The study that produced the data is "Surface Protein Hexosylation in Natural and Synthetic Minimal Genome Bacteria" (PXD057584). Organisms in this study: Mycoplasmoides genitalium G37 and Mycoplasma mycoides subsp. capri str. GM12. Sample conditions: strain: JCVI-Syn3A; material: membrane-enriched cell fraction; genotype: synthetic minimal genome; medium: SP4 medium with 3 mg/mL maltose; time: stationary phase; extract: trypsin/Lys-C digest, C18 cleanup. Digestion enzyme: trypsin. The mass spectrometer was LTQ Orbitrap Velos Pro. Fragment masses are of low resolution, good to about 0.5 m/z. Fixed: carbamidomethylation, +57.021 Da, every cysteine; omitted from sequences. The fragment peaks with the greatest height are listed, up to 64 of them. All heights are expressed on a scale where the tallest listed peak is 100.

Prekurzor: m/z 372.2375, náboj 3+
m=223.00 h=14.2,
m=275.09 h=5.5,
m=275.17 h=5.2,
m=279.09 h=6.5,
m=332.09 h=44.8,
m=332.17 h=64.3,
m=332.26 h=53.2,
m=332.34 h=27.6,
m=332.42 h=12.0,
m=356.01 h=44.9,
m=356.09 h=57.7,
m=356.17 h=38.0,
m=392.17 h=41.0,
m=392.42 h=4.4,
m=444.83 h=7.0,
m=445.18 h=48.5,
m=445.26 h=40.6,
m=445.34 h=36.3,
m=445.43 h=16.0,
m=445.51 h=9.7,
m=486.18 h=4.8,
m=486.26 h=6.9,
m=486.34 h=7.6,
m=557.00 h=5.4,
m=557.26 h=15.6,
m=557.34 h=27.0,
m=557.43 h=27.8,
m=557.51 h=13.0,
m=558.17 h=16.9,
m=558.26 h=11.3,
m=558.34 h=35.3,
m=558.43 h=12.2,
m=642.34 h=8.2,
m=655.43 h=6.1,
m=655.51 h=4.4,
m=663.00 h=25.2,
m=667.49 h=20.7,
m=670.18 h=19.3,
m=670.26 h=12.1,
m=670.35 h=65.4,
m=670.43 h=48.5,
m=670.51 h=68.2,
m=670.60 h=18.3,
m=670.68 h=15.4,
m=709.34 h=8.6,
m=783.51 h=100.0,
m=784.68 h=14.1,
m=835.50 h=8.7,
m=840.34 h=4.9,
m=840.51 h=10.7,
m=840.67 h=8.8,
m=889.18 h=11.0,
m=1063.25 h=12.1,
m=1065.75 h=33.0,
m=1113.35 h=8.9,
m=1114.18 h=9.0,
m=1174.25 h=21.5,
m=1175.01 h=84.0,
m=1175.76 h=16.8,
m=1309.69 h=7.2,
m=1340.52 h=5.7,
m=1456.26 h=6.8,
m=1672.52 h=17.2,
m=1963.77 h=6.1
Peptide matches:
- KPFIAILGGAK [99%]
PTMs: none | Elemental formula: C54H91N13O12 | Calculated monoisotopic mass: 1113.6910 Da | Mass error: -0.3 ppm | Matched intensity: 30% | Bonds covered: 6 of 10 | From protein: Phosphoglycerate kinase (pgk, P62415) | Residues: 200-210 | Stretches of unproven order: K1-P2, F3-I4, G9-K11
Marked peaks: 223.00: y5(2+), 275.09: y3, 279.09: b5(2+), 332.17: y4, 356.17: b3-NH3, 392.17: b7(2+), 445.51: y9(2+), 486.34: b4, 557.43: b5, 558.34: y6, 670.51: b6, 783.51: b7, 784.68: b7 M+1, 840.51: b8